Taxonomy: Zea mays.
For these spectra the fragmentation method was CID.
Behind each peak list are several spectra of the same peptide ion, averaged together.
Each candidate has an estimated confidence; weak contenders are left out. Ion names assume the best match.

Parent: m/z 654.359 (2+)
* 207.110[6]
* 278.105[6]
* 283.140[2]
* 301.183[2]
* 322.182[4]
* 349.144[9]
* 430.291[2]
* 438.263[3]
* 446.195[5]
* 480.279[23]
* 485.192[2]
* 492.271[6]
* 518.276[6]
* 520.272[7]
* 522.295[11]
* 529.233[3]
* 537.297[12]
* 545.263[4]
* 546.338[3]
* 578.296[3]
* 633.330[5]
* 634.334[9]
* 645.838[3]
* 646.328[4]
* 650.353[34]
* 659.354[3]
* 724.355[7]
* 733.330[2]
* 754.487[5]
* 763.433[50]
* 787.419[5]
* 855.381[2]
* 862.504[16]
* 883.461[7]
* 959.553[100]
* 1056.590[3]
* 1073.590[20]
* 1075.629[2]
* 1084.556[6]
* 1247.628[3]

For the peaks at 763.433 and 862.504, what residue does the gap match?
They sit 99.071 apart, and that matches valine (V) (residue mass 99.068).

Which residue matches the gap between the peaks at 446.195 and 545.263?
For a gap of 99.068, the match is valine (V), with residue mass 99.068.

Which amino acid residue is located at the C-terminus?
R (arginine).

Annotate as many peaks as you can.
207.110 a2
278.105 int YN
322.182 y2
349.144 b3
438.263 int PVIQ
446.195 b4
480.279 y8++
522.295 y4
537.297 y9++
545.263 b5
633.330 y5-NH3
645.838 p-NH3++
650.353 y5
763.433 y6
862.504 y7
959.553 y8
1073.590 y9

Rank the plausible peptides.
AYNPVIQSLFR (prob. 99%)